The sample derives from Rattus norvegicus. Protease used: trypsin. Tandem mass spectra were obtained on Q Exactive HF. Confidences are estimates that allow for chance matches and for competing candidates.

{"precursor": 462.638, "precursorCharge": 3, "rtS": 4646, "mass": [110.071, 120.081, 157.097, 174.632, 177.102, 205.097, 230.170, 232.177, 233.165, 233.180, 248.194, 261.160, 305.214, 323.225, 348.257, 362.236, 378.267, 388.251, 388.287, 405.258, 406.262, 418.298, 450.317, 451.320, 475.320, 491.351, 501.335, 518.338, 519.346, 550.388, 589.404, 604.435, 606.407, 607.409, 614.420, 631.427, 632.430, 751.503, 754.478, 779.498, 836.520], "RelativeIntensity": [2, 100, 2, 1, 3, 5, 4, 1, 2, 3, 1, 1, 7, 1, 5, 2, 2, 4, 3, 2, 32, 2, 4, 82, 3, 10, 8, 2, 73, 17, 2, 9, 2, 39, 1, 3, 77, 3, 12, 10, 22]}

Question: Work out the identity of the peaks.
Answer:
- imm. F, 120.081
- internal-GV, 157.097
- internal-FG-CO, 177.102
- internal-FG, 205.097
- internal-LF-CO, 233.165
- internal-LF, 261.160
- cleaved tag, 305.214
- a1, 378.267
- b1, 406.262
- y1, 451.320
- a2, 491.351
- b2-H2O, 501.335
- b2, 519.346
- y2, 550.388
- a3, 604.435
- y3, 607.409
- b3-H2O, 614.420
- b3, 632.430
- a4, 751.503
- y4, 754.478
- b4, 779.498
- b5, 836.520

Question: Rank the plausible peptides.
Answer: (+304.21)-TILFGVK(+304.21) - 99%

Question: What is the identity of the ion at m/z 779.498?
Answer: The ion at m/z 779.498 is b4, corresponding to the first 4 residues (TILF), charge 1+.